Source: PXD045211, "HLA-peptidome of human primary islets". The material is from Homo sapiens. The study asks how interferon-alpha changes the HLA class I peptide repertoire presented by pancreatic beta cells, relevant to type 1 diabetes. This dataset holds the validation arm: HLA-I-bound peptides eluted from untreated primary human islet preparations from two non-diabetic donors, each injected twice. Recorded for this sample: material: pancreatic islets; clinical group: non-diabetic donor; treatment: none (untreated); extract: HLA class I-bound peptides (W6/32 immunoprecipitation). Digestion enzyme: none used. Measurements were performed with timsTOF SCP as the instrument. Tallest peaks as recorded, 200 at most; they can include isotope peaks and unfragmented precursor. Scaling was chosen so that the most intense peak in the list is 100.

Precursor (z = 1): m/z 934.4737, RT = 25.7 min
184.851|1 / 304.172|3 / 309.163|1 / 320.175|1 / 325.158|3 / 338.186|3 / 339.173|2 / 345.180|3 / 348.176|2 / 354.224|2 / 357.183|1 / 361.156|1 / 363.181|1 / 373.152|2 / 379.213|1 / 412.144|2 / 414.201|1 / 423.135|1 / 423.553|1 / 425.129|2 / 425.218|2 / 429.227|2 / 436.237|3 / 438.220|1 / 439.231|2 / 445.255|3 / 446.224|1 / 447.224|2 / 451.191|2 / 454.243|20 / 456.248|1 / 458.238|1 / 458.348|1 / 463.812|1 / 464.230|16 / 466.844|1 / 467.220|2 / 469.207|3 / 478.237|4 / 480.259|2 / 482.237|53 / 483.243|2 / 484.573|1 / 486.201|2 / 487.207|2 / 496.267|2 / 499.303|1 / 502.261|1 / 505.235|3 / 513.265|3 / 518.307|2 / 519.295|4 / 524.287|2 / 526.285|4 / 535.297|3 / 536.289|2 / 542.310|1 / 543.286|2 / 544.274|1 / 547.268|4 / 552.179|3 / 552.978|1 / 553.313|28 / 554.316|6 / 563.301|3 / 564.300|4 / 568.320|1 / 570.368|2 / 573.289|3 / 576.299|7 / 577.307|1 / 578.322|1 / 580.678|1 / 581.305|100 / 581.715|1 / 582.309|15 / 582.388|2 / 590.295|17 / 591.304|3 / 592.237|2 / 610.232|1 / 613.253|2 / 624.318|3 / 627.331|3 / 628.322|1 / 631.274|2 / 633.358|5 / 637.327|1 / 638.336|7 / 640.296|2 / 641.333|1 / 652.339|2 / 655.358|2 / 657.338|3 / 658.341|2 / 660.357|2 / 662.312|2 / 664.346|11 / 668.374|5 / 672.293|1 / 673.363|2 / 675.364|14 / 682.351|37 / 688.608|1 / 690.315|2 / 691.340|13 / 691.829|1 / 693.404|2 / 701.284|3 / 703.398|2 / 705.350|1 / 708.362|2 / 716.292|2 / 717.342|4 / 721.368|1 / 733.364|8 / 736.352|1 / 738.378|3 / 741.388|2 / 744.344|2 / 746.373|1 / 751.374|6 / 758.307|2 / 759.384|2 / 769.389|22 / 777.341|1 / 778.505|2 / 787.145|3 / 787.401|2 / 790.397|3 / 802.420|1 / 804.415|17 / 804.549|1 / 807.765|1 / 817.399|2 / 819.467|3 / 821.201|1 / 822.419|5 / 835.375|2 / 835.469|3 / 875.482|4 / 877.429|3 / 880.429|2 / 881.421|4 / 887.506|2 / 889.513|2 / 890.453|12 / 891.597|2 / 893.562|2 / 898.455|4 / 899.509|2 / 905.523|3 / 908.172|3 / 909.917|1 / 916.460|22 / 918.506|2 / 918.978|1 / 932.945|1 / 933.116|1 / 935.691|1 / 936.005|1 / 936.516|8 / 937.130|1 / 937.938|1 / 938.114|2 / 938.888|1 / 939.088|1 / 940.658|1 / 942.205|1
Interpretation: GSVTHVTSF, probability 99%
Elemental formula: C41H63N11O14
Matched intensity: 54%
Bond coverage: 8 of 8
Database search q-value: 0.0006
Species: Homo sapiens
Residues whose order the peaks leave open: none
Assigned peaks:
m/z 581.305: b6
m/z 482.237: b5
m/z 682.351: b7
m/z 553.313: a6
m/z 769.389: b8
m/z 916.460: prec-H2O
m/z 454.243: a5
m/z 590.295: y5
m/z 464.230: b5-H2O
m/z 582.309: b6 isotope
m/z 691.340: y6
m/z 664.346: b7-H2O
m/z 751.374: b8-H2O
m/z 554.316: a6 isotope
m/z 790.397: y7
m/z 591.304: y5 isotope
m/z 338.186: internal VTH
m/z 877.429: y8
m/z 345.180: b4
m/z 563.301: b6-H2O
m/z 439.231: internal THVT
m/z 483.243: b5 isotope
m/z 425.218: internal SVTH
m/z 741.388: a8
m/z 320.175: internal VTH-H2O